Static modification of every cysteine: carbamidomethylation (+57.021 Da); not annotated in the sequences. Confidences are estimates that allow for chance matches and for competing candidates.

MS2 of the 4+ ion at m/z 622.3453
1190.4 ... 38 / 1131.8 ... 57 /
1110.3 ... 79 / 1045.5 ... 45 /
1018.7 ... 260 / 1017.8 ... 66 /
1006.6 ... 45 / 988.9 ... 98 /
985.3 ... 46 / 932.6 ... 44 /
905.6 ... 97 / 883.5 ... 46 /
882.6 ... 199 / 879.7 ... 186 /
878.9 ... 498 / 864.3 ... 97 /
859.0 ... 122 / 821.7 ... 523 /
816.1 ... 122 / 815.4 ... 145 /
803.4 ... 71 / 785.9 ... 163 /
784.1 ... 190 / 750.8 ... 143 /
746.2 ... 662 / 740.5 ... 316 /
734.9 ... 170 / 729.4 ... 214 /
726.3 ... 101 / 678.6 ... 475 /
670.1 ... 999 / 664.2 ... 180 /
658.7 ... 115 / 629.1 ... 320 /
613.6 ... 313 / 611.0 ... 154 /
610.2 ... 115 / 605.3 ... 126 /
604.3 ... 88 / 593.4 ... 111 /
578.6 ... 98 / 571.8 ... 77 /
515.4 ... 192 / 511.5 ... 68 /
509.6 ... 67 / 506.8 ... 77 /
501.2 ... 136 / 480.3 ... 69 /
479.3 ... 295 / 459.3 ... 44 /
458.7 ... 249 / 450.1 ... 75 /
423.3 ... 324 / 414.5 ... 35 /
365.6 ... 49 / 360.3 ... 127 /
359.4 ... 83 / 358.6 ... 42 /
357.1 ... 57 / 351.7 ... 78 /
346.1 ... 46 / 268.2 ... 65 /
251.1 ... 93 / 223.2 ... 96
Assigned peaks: 268.2 (y2+), 511.5 (y4+), 882.6 (y7+), 1018.7 (y8+), 1131.8 (y9+), 729.4 (y12++), 785.9 (y13++), 821.7 (y14++), 878.9 (y15++), 746.2 (y19+++), 784.1 (y20+++), 251.1 (b2+), 479.3 (b4+), 593.4 (b5+), 423.3 (b7++), 458.7 (b8++), 515.4 (b9++), 571.8 (b10++), 629.1 (b11++), 678.6 (b12++), 734.9 (b13++), 988.9 (b17++), 1045.5 (b18++), 223.2 (a2+), 670.1 (y17+++ or b12-NH3++), 740.5 (b19+++ or y19-H2O+++), 480.3 (b4+ isotope), 883.5 (y7+ isotope)
Interpretation: HILDNHDALLNVIK(+8)EELNEIK(+8)
Match confidence: 0.99
Mass error: +0.4 ppm; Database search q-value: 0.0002; Measured neutral mass: 2485.352 Da; Stretches of unproven order: L3-D4, E15-L17, I20-K21

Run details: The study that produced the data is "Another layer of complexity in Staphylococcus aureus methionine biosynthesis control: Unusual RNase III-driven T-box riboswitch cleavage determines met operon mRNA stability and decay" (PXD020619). Source species: Staphylococcus aureus subsp. aureus str. Newman. Sample details: strain: Newman; material: cells; medium: chemically defined medium without methionine; treatment: methionine addition after methionine deprivation; dose: 10 mM methionine. Digestion: trypsin. Low-resolution MS/MS; allow 0.5 m/z on fragment masses.